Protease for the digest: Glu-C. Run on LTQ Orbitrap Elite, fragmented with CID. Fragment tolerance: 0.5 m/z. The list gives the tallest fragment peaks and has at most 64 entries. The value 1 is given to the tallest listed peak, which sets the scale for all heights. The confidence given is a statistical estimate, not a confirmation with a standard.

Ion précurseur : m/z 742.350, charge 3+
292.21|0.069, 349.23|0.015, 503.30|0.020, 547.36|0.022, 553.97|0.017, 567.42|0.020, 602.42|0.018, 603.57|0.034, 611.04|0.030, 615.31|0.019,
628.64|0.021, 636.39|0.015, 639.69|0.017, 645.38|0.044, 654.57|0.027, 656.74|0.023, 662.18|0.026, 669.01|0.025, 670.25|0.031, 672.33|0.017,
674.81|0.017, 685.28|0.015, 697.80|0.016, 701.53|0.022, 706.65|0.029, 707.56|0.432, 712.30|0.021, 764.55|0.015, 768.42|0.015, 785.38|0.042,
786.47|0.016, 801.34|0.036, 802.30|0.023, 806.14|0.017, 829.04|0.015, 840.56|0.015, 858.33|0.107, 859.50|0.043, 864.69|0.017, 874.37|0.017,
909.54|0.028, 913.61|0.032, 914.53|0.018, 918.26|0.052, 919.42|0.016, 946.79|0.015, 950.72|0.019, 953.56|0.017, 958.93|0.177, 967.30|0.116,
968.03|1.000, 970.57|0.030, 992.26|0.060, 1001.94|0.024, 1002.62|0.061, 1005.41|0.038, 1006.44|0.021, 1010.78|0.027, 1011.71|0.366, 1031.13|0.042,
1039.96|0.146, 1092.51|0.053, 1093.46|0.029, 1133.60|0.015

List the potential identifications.
LEDKSVLQGYSFGADHSVSGE
Assignment confidence: firm
Other candidates: none close

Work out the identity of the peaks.
m/z 292.21: y(3)
m/z 503.30: y(10)++
m/z 567.42: b(10)++
m/z 611.04: b(11)++
m/z 656.74: y(13)++
m/z 785.38: b(7)
m/z 786.47: b(7) iso1
m/z 801.34: y(8)
m/z 802.30: y(8) iso1
m/z 858.33: y(9)
m/z 859.50: y(9) iso1
m/z 913.61: b(8)
m/z 914.53: b(8) iso1
m/z 958.93: b(18)-NH3++ or b(18)-H2O++
m/z 967.30: b(18)++
m/z 970.57: b(9)
m/z 1005.41: y(10)
m/z 1006.44: y(10) iso1
m/z 1039.96: b(20)++
m/z 1092.51: y(11)
m/z 1093.46: y(11) iso1
m/z 1133.60: b(10)

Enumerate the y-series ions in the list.
y3, y8, y9, y10, y11 and y13.

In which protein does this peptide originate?
Multifunctional protein ura1 (ura1, Q09794), residues 63 to 83.

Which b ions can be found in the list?
b7, b8, b9, b10, b11, b18 and b20.